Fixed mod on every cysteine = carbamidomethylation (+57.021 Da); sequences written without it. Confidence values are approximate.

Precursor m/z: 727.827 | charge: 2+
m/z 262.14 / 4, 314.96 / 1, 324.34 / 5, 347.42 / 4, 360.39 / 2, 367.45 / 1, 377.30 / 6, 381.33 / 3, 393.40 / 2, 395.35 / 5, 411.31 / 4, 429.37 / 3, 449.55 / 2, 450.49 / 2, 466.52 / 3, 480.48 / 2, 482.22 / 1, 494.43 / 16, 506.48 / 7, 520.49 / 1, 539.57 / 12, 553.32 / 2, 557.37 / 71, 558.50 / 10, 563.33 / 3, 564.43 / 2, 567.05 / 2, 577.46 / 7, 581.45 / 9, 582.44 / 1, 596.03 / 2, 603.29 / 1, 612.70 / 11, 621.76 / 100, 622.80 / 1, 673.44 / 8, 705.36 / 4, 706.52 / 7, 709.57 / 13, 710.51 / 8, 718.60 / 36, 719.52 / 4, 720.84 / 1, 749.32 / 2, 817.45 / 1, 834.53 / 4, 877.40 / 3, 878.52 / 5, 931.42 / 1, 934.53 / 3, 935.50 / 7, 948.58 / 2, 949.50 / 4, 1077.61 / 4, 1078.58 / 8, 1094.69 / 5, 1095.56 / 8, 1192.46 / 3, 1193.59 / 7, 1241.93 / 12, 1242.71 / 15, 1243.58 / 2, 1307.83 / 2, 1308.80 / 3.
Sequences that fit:
1) LTYAKCPDEDDK: 99%
Mods: only the fixed ones | Elemental formula: C61H95N15O24S | Measured neutral mass: 1453.639 Da | Order not fixed by the main ion series: L1-Y3, A4-K5, C6-P7
Fragment assignments:
ion	m/z
y2	262.14
y3	377.30
y4	506.48
y9++	539.57
b5	577.46
a6	709.57
b7	834.53
y7	878.52
b8	949.50
y9	1077.61
b9	1078.58
b10	1193.59
b11	1308.80

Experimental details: Recorded for this sample: organism: Glycine max. The digestion used trypsin. The mass spectrometer used for acquisition was LTQ Orbitrap. MS2 resolution: low (0.5 m/z tolerance).